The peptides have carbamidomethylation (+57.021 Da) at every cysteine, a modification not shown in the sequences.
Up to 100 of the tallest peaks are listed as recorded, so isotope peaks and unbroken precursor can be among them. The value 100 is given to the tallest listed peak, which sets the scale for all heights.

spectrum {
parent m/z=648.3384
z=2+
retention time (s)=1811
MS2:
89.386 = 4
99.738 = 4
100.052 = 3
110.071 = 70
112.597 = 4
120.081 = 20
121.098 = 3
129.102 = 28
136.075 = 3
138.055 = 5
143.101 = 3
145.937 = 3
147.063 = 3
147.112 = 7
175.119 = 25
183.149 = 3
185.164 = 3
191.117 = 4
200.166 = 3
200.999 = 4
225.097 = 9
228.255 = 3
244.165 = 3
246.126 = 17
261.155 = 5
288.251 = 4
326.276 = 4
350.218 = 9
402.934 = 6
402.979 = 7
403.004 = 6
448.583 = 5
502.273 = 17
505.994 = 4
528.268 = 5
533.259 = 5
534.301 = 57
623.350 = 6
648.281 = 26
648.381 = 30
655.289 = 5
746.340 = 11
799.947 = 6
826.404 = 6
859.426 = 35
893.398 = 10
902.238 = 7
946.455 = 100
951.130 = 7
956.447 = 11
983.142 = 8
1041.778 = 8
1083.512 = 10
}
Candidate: LVHSLEDVNNR
Estimated probability: 0.99
Mods: none
Chemical formula: C54H90N18O19
Precursor error: -0.6 ppm
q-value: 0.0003
Precursor neutral mass: 1294.662 Da
Order not fixed by the main ion series: L1-V2, E6-D7, V8-N10
Fragment assignments: 110.071 [immonium H] | 175.119 [y1] | 185.164 [a2] | 225.097 [int(HS)] | 350.218 [b3] | 502.273 [y4] | 533.259 [y9-H2O 2+] | 746.340 [y6] | 859.426 [y7] | 946.455 [y8] | 1083.512 [y9]

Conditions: The sample derives from Schistosoma mansoni. Sample conditions: material: esophageal fragment of adult worm; time: adult, 45 days after mouse infection. Digestion of the proteins employed trypsin. Mass spectrometer used: Q Exactive HF.